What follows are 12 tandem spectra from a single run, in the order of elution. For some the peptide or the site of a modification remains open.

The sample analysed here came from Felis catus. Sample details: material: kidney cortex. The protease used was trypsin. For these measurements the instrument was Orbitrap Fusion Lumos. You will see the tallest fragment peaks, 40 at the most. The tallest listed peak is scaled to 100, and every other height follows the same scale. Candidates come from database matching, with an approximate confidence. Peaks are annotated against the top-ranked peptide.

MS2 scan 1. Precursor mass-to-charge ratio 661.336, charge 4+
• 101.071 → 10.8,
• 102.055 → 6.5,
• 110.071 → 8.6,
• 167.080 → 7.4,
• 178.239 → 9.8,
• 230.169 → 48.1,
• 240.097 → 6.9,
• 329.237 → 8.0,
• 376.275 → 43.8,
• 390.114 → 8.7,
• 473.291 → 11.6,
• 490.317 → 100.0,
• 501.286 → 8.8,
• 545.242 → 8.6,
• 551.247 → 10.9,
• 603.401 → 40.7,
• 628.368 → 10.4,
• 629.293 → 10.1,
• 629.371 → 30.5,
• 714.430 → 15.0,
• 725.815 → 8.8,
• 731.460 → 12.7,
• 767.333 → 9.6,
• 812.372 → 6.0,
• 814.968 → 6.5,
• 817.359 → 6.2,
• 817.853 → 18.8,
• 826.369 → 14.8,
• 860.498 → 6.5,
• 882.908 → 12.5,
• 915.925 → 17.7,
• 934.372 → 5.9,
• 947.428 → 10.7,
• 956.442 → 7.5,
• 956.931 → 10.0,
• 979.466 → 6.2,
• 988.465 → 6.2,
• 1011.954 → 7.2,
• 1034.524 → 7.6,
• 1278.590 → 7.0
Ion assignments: y1 = 376.275 | y2 = 490.317 | y3 = 603.401 | y4 = 731.460 | y5 = 860.498 | b16(2+) = 956.442 | y2-NH3 = 473.291 | y4-NH3 = 714.430 | b3-NH3 = 390.114 | b12-NH3(2+) = 725.815 | b14-H2O(2+) = 826.369 | b15-H2O(2+) = 882.908 | b16-H2O(2+) = 947.428 | b17-NH3(2+) = 1011.954 | a1 = 101.071 | immonium E = 102.055 | immonium H = 110.071 | whole tag = 230.169
Putative peptide: QM[Oxidation]MQVDEHARPQTTLEQLNK[TMT6plex] (confidence 45%) or QMM[Oxidation]QVDEHARPQTTLEQLNK[TMT6plex] (confidence 45%)

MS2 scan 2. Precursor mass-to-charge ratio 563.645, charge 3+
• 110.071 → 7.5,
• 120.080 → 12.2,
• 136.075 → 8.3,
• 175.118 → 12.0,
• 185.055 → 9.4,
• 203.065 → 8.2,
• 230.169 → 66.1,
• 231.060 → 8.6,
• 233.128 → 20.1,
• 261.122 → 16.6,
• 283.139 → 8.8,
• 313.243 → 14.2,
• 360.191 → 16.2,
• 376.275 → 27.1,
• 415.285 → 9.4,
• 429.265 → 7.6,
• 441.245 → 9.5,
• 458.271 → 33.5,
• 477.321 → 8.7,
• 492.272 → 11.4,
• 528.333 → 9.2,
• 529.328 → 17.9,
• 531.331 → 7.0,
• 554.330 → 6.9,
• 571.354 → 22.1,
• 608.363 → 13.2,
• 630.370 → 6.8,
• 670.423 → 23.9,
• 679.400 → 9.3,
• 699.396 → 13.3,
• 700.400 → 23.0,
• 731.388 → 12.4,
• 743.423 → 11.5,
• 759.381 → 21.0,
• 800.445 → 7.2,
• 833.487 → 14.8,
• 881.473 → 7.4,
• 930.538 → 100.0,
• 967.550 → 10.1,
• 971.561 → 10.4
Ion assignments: y1 = 175.118 | y4 = 458.271 | y5 = 571.354 | y6 = 670.423 | y7 = 833.487 | y8 = 930.538 | b2 = 231.060 | b5 = 759.381 | y4-NH3 = 441.245 | y5-NH3 = 554.330 | a2 = 203.065 | a5 = 731.388 | internal PY-CO = 233.128 | internal PY = 261.122 | internal PYV = 360.191 | internal GK[TMT6plex] = 415.285 | internal NGK[TMT6plex] = 529.328 | immonium Y = 136.075 | whole tag = 230.169
Putative peptide: DDNGK[TMT6plex]PYVLPSVR (confidence 99%)
PTMs: a TMT 6/10/11-plex tag on K5
Molecular formula: C72[13C]4H122N19[15N]O23
Intensity explained: 64%

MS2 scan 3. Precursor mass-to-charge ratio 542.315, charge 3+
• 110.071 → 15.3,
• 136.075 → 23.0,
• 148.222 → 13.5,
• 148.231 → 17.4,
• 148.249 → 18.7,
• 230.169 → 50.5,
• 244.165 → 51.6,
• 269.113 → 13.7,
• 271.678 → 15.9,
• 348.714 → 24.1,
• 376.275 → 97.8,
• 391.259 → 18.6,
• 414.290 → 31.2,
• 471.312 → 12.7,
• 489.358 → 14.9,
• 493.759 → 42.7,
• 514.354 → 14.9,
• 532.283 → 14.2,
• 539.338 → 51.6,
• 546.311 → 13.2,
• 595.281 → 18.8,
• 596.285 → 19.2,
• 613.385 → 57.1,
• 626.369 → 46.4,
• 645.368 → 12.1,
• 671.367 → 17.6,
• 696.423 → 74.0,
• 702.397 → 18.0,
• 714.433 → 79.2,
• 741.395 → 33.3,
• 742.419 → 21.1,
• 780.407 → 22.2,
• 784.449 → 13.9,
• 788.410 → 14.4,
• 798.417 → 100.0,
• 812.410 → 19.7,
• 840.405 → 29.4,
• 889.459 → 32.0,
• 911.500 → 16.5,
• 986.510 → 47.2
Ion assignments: y1 = 376.275 | y2 = 539.338 | y3 = 626.369 | y4 = 741.395 | y5 = 798.417 | y6 = 911.500 | b2 = 414.290 | b4 = 613.385 | b5 = 714.433 | y5-H2O = 780.407 | b5-H2O = 696.423 | a3 = 514.354 | immonium Y = 136.075 | whole tag = 230.169
Putative peptide: [TMT6plex]-ALQATIGN[Deamidated]SYK[TMT6plex] (confidence 99%)
PTMs: a TMT 6/10/11-plex tag on the N-terminus, deamidation on N8 and a TMT 6/10/11-plex tag on K11
Molecular formula: C67[13C]8H123N15[15N]2O22
Intensity explained: 56%

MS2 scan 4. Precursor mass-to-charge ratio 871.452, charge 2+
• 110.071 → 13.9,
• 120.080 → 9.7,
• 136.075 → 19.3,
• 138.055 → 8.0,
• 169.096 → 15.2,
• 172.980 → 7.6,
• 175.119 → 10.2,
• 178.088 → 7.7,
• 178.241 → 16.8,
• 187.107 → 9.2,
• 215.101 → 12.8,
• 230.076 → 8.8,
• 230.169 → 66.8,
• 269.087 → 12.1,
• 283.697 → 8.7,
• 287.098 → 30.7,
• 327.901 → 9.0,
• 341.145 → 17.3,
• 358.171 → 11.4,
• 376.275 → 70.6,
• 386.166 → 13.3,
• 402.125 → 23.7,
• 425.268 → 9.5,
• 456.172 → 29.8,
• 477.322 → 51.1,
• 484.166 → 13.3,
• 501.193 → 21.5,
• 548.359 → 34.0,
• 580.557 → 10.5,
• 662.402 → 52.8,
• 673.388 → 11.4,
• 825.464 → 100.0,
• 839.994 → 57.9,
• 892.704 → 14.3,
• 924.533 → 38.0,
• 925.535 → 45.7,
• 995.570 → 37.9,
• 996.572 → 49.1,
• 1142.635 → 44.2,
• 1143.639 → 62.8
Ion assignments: y1 = 376.275 | y2 = 477.322 | y3 = 548.359 | y4 = 662.402 | y5 = 825.464 | y6 = 924.533 | y7 = 995.570 | y8 = 1142.635 | b2 = 215.101 | b4 = 386.166 | b5 = 501.193 | b5-NH3 = 484.166 | a2 = 187.107 | a4 = 358.171 | internal ND = 230.076 | internal DGN = 287.098 | internal DGND = 402.125 | immonium F = 120.080 | immonium Y = 136.075 | whole tag = 230.169
Putative peptide: VDGNDVFAVYNATK[TMT6plex] (confidence 99%)
PTMs: a TMT 6/10/11-plex tag on K14
Molecular formula: C75[13C]4H121N18[15N]O25
Intensity explained: 62%

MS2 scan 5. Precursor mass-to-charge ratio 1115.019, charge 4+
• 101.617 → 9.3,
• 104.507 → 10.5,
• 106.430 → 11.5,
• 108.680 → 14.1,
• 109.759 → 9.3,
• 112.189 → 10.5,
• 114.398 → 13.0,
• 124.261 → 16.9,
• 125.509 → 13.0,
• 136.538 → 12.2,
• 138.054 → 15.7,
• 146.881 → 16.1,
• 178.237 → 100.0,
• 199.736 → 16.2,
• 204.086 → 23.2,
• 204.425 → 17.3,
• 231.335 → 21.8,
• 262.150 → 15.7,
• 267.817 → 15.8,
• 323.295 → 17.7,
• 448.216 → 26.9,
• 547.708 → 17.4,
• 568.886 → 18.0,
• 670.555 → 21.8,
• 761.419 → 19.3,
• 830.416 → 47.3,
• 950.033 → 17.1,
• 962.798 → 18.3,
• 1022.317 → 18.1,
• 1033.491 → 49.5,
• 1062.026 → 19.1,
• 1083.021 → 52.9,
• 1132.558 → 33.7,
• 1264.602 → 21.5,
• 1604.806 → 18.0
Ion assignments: y2 = 262.150 | y4 = 448.216 | y7 = 761.419 | y12 = 1264.602 | b10(2+) = 830.416 | b13(2+) = 1033.491 | b14(2+) = 1083.021 | b15(2+) = 1132.558
Putative peptide: [TMT6plex]-YTNSGK[TMT6plex]EEYEYNEVVTYSC[Carbamidomethyl]DQSSGPDAYSLIGESR via the M+1 peak (confidence 60%)

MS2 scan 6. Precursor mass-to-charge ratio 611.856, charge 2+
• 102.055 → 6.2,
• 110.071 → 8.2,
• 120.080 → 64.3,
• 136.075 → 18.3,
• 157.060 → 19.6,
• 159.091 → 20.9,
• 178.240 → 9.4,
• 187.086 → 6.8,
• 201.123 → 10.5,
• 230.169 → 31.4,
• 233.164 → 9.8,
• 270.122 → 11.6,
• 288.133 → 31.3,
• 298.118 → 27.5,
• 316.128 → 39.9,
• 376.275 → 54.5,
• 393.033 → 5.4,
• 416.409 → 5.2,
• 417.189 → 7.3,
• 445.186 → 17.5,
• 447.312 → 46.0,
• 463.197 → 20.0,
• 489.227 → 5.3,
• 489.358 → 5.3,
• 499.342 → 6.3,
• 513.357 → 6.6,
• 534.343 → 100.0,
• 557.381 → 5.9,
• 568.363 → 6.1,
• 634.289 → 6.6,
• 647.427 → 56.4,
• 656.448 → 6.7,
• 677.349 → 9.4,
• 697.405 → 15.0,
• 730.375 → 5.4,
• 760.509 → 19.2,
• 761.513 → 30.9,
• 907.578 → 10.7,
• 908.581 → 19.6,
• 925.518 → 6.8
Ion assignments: y1 = 376.275 | y2 = 447.312 | y3 = 534.343 | y4 = 647.427 | y5 = 760.509 | y6 = 907.578 | b2 = 316.128 | b3 = 463.197 | b2-H2O = 298.118 | b3-H2O = 445.186 | a1 = 102.055 | a2 = 288.133 | internal LS = 201.123 | immonium F = 120.080 | immonium W = 159.091 | whole tag = 230.169
Putative peptide: EWFLLSAK[TMT6plex] (confidence 99%)
PTMs: a TMT 6/10/11-plex tag on K8
Molecular formula: C57[13C]4H92N11[15N]O14
Intensity explained: 70%

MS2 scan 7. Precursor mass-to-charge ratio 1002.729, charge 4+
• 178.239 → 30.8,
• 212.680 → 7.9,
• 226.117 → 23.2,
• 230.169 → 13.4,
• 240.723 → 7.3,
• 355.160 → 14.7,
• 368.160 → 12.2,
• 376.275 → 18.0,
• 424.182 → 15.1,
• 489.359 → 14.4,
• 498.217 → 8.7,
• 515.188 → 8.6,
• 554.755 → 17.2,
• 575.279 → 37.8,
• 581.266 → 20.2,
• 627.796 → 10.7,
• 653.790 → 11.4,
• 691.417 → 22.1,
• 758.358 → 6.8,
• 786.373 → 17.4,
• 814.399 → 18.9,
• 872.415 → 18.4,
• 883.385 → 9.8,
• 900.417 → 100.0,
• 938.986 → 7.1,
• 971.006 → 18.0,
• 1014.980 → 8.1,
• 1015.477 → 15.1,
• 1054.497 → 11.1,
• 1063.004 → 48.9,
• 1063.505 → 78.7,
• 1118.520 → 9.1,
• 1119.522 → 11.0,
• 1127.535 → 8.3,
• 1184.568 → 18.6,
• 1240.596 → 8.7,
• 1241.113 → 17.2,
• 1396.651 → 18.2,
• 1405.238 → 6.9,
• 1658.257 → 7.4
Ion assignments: y4 = 581.266 | y10(2+) = 758.358 | y12(2+) = 872.415 | y15(2+) = 1014.980 | y16(2+) = 1063.505 | y18(2+) = 1184.568 | y19(2+) = 1241.113 | b3 = 575.279 | b5 = 786.373 | b6 = 900.417 | y16-H2O(2+) = 1054.497 | y17-NH3(2+) = 1119.522 | b6-NH3 = 883.385 | internal PQE = 355.160 | whole tag = 230.169 | y15(2+)+i = 1015.477
Putative peptide: [TMT6plex]-AC[Carbamidomethyl]NPNNPQEC[Carbamidomethyl]LLLEPGLDDIMEN[Deamidated]SK[TMT6plex]DYNER (confidence 70%)

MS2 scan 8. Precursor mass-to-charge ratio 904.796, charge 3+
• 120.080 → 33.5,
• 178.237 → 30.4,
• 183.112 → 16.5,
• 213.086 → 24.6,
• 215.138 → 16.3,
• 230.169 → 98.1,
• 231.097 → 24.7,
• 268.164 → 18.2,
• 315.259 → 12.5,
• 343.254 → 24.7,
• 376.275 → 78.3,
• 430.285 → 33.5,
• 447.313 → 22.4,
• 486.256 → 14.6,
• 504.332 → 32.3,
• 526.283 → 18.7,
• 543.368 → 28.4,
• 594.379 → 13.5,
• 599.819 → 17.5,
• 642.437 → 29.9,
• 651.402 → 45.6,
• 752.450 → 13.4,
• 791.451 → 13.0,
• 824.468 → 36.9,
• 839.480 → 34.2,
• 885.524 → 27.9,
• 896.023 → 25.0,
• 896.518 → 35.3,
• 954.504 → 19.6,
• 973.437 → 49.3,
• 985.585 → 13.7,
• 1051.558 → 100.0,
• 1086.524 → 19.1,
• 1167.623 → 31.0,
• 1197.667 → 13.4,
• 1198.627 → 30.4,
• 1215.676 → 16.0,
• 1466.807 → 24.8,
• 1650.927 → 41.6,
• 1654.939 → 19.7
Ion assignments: y1 = 376.275 | y2 = 504.332 | y3 = 651.402 | y4 = 752.450 | y5 = 839.480 | y6 = 954.504 | y7 = 1051.558 | y7(2+) = 526.283 | y8 = 1198.627 | y8(2+) = 599.819 | b2 = 215.138 | b5 = 486.256 | b10 = 973.437 | b11 = 1086.524 | b3-H2O = 268.164 | internal PD = 213.086 | internal TE = 231.097 | immonium F = 120.080 | whole tag = 230.169
Putative peptide: ITAAEAC[Carbamidomethyl]AQGLVTEVFPDSTFQK[TMT6plex] (confidence 99%)
PTMs: carbamidomethylation on C7 and a TMT 6/10/11-plex tag on K23
Molecular formula: C117[13C]4H191N28[15N]O39S
Intensity explained: 57%

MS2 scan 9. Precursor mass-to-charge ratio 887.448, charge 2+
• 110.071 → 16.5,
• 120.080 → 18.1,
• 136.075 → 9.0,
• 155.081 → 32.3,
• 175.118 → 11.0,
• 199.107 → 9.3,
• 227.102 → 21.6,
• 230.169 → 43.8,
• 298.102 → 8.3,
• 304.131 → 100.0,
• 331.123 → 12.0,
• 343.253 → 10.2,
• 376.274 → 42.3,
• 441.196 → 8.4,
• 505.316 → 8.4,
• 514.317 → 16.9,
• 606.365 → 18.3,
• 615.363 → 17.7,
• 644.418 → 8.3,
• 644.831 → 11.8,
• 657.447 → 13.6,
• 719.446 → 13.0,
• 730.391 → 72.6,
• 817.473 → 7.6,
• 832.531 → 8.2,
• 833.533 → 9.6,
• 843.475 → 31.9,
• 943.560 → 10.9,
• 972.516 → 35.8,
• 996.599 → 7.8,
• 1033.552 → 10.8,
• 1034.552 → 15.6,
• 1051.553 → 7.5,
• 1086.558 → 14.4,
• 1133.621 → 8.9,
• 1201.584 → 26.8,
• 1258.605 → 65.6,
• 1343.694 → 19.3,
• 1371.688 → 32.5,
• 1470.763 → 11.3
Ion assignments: y3 = 304.131 | b3 = 514.317 | b4 = 615.363 | b5 = 730.391 | b6 = 843.475 | b7 = 972.516 | b8 = 1086.558 | b9 = 1201.584 | b10 = 1258.605 | b11 = 1371.688 | b12 = 1470.763 | a11 = 1343.694 | internal PG = 155.081 | whole tag = 230.169
Putative peptide: [TMT6plex]-GNLTDLENN[Deamidated]GIVPGM (confidence 99%)
PTMs: a TMT 6/10/11-plex tag on the N-terminus and deamidation on N9
Molecular formula: C72[13C]4H125N18[15N]O27S
Intensity explained: 61%

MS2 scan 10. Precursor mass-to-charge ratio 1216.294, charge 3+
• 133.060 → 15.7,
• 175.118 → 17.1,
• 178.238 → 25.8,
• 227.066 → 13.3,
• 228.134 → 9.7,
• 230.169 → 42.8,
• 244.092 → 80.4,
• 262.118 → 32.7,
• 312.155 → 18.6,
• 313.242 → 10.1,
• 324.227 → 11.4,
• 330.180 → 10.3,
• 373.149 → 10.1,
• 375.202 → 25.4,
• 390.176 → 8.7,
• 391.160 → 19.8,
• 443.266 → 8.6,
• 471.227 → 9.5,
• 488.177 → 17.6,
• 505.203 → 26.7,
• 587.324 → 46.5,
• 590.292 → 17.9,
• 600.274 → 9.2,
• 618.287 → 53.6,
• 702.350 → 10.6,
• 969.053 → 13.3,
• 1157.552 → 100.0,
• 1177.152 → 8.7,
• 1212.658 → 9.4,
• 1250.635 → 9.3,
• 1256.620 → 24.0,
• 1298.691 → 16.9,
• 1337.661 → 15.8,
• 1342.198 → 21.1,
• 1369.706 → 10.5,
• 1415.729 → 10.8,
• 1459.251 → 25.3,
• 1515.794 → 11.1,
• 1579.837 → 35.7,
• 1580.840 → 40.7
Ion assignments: y1 = 175.118 | y5 = 587.324 | y6 = 702.350 | y11 = 1157.552 | y12 = 1256.620 | y13 = 1369.706 | y15 = 1579.837 | y16(2+) = 969.053 | b2 = 244.092 | b3 = 391.160 | b4 = 505.203 | b5 = 618.287 | y4-NH3 = 471.227 | b2-NH3 = 227.066 | b3-H2O = 373.149 | b4-NH3 = 488.177 | b5-H2O = 600.274 | a5 = 590.292 | internal NL = 228.134 | internal FN = 262.118 | internal PLL = 324.227 | internal FNL = 375.202 | internal QFN = 390.176 | whole tag = 230.169 | y15+i = 1580.840
Putative peptide: DQFNLISFSGDATQWK[TMT6plex]PLLVPASAEDVNQAR (confidence 90%)
PTMs: a TMT 6/10/11-plex tag on K16
Molecular formula: C160[13C]4H253N42[15N]O51
Intensity explained: 76%

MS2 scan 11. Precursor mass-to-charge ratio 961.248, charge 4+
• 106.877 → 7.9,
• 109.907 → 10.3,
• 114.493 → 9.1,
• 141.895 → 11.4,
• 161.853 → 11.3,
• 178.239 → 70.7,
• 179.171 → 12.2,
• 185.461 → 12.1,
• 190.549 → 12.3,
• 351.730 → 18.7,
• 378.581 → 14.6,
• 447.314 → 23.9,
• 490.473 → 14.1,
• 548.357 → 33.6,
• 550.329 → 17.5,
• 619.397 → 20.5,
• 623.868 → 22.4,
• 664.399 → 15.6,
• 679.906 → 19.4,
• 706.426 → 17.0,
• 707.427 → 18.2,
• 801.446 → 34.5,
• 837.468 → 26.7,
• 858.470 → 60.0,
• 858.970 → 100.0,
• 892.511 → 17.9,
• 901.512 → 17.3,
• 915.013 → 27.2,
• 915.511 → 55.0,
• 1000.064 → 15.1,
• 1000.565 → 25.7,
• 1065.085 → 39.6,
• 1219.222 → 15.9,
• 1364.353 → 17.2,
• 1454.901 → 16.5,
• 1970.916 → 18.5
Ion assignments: y2 = 447.314 | y3 = 548.357 | y4 = 619.397 | y5 = 706.426 | y6 = 837.468 | b2(2+) = 351.730 | b8(2+) = 679.906 | b10(2+) = 801.446 | b11(2+) = 858.470 | b12(2+) = 915.013 | b14(2+) = 1000.064 | b11(2+)+i = 858.970 | b12(2+)+i = 915.511 | b14(2+)+i = 1000.565
Putative peptide: [TMT6plex]-K[TMT6plex]DPEGLFLQDNIVAEFSVDEN[Deamidated]GQMSATAK[TMT6plex] (confidence 65%) or [TMT6plex]-K[TMT6plex]DPEGLFLQDN[Deamidated]IVAEFSVDENGQMSATAK[TMT6plex] (confidence 10%)

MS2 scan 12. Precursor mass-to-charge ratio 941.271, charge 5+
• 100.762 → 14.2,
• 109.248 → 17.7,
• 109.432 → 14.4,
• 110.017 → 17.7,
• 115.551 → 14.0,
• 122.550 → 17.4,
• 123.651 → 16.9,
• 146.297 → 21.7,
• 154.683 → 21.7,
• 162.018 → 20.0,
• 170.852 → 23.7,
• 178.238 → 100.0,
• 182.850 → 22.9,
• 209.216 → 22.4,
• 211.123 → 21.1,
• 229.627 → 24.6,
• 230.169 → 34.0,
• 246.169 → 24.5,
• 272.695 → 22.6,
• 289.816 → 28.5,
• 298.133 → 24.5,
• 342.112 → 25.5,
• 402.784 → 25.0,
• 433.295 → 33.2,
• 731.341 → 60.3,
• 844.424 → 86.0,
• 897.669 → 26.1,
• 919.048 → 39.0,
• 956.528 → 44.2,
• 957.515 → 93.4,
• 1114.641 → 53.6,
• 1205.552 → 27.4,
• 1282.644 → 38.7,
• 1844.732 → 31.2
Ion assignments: y2 = 433.295 | y8 = 1114.641 | y15(2+) = 956.528 | b5 = 731.341 | b6 = 844.424 | b7 = 957.515 | whole tag = 230.169
Putative peptide: [TMT6plex]-AEDEGIIC[Carbamidomethyl]VEGMAGGAVHIDYNC[Carbamidomethyl]VPSVIYTHPEVAWVGK[TMT6plex] via the M+1 peak (confidence 60%)